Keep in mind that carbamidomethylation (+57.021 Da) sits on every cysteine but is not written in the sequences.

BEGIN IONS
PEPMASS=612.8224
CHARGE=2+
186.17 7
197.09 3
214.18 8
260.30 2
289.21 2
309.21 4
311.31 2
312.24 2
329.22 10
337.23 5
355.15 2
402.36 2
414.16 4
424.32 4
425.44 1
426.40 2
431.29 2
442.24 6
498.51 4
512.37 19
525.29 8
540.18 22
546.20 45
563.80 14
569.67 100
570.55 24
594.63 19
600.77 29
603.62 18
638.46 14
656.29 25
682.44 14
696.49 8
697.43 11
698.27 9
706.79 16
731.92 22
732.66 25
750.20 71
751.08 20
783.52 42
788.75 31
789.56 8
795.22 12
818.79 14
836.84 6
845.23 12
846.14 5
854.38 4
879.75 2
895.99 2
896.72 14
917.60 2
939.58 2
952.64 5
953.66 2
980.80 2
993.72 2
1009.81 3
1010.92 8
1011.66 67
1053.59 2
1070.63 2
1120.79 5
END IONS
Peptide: NVDITLGPEMK[Label:13C(6)15N(2)] (0.99)
PTMs: a heavy SILAC label on K11
Chemical formula: C46[13C]6H89N11[15N]2O18S
Theoretical neutral mass: 1223.6311 Da
Mass error: -0.7 ppm
Share of listed intensity explained: 27%
Bond coverage: 7 of 10
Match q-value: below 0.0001
Protein: Carbamoyl phosphate synthase large chain (carB, A6QGA4)
Protein positions: 895-905
Protein's organism: Staphylococcus aureus
Labelled peaks: {"a2": 186.17, "b2-NH3": 197.09, "b2": 214.18, "b3": 329.22, "b4-H2O": 424.32, "b4": 442.24, "y4": 512.37, "b5-H2O": 525.29, "b6-H2O": 638.46, "y6": 682.44, "b7-NH3": 696.49, "y7": 783.52, "y8": 896.72, "b9": 939.58, "y9-H2O": 993.72, "y9": 1011.66, "b10-NH3": 1053.59, "b10": 1070.63}

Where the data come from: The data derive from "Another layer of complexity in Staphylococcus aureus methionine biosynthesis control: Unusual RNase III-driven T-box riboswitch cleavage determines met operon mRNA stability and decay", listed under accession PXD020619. The sample analysed here came from Staphylococcus aureus subsp. aureus str. Newman. Conditions of this sample: strain: Newman; material: cells; medium: chemically defined medium without methionine; treatment: methionine addition after methionine deprivation; dose: 10 mM methionine. enzyme=trypsin. Fragment tolerance: 0.5 m/z.